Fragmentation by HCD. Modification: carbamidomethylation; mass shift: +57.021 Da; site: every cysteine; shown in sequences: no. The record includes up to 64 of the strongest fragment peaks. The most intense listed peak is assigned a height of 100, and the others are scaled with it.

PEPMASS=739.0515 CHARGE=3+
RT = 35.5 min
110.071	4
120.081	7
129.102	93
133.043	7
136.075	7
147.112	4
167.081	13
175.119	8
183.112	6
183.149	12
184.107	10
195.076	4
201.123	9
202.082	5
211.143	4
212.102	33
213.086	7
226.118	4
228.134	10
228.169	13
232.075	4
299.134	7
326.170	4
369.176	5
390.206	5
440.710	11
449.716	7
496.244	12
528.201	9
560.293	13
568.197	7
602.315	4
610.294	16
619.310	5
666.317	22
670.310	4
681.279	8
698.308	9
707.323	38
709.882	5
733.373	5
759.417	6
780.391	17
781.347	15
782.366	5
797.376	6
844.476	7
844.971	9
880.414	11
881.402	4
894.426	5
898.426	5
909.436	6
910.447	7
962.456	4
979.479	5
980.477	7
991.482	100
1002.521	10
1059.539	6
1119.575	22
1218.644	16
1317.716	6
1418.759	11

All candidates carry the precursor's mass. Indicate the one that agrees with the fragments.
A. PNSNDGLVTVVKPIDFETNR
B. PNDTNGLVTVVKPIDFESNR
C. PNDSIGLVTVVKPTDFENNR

A. The counts of b and y ions that match are 23 for A, 6 for B and 4 for C.

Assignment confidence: high, 99%
Ions assigned: [(120.081, "imm. F"), (175.119, "y1"), (183.112, "int VT-18"), (183.149, "int PI-28"), (184.107, "a2"), (195.076, "b2-17"), (201.123, "int VT"), (202.082, "int NS"), (211.143, "int PI"), (212.102, "b2"), (228.169, "int VK"), (299.134, "b3"), (326.170, "int PID"), (390.206, "y3"), (496.244, "y8^2+"), (528.201, "b5"), (560.293, "y9^2+"), (568.197, "b6-17"), (666.317, "y5"), (670.310, "a7"), (681.279, "b7-17"), (698.308, "b7"), (709.882, "y12^2+"), (733.373, "precursor-17^3+"), (759.417, "y13^2+"), (781.347, "y6"), (797.376, "b8"), (844.476, "y15^2+"), (844.971, "y15^2+ M+1"), (880.414, "b9-18"), (881.402, "b9-17"), (894.426, "y7"), (898.426, "b9"), (979.479, "b10-18"), (991.482, "y8"), (1002.521, "y18^2+"), (1059.539, "y19^2+"), (1119.575, "y9"), (1218.644, "y10"), (1317.716, "y11"), (1418.759, "y12")]